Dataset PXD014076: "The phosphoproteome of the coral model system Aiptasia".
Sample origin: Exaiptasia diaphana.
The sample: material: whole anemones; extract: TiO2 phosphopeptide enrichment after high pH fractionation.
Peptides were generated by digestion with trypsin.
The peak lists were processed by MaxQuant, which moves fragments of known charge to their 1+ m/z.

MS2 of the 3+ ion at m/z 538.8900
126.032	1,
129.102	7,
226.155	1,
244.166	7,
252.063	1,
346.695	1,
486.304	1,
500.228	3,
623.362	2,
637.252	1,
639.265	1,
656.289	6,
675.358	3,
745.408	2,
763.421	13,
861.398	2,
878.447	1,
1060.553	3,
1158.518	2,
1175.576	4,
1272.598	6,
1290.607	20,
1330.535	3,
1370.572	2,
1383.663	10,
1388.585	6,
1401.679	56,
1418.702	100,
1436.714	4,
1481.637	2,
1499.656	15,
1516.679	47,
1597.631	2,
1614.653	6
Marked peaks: y2 at 244.166; y4 at 486.304; y5 at 623.362; y7 at 861.398; y1-H2O at 129.102; y2-H2O at 226.155; y6-H3PO4²⁺ at 346.695; y7-H3PO4 at 763.421; y8-H3PO4 at 878.447; y10-H3PO4 at 1158.518; y12-H3PO4 at 1388.585; b6-H3PO4 at 656.289; b11-H3PO4²⁺ at 637.252; b12-H3PO4 at 1370.572; precursor at 1614.653
Peptide candidates: {"KDDLS(ph)DAS(ph)HNKPK": "highly likely, 90%"}
Error: -0.4 ppm
Matched intensity: 17%
Cleavages seen: 4 of 12
Protein's organism: Exaiptasia diaphana
Precursor neutral mass: 1613.648 Da